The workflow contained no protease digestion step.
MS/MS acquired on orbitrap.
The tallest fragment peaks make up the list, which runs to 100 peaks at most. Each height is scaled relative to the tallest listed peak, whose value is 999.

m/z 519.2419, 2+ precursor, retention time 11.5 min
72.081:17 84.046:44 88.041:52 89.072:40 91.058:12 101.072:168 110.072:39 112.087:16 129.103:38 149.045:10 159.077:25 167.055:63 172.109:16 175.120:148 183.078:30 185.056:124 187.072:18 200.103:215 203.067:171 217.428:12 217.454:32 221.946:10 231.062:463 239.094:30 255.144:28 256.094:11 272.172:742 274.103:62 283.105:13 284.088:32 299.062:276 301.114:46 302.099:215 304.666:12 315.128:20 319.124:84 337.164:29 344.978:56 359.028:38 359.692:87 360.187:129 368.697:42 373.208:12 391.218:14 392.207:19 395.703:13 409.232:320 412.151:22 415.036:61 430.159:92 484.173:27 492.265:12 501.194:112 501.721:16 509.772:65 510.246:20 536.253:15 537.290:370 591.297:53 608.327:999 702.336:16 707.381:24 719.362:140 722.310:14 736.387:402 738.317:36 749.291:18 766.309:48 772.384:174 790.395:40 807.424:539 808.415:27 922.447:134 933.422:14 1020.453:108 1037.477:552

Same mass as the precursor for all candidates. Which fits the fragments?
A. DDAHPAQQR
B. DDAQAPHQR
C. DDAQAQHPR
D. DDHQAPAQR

The peptide is DDAQAQHPR (C).

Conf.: 99%
Peak labels:
175.12  y1
272.17  y2
409.23  y3
537.29  y4
608.33  y5
304.67  y5^2+
736.39  y6
368.70  y6^2+
807.42  y7
922.45  y8
231.06  b2
302.10  b3
430.16  b4
501.19  b5
766.31  b7
255.14  y2-NH3
391.22  y3-H2O
392.21  y3-NH3
591.30  y5-NH3
719.36  y6-NH3
360.19  y6-NH3^2+
790.40  y7-NH3
395.70  y7-NH3^2+
284.09  b3-H2O
412.15  b4-H2O
484.17  b5-NH3
749.29  b7-NH3
88.04  a1
203.07  a2
274.10  a3
738.32  a7
1037.48  prec
159.08  int DA-CO
172.11  int AQ-CO
187.07  int DA
200.10  int AQ
315.13  int DAQ
337.16  int AQH
84.05  Imm-Q-NH3
101.07  Imm-Q
110.07  Imm-H
112.09  Imm-R-NH3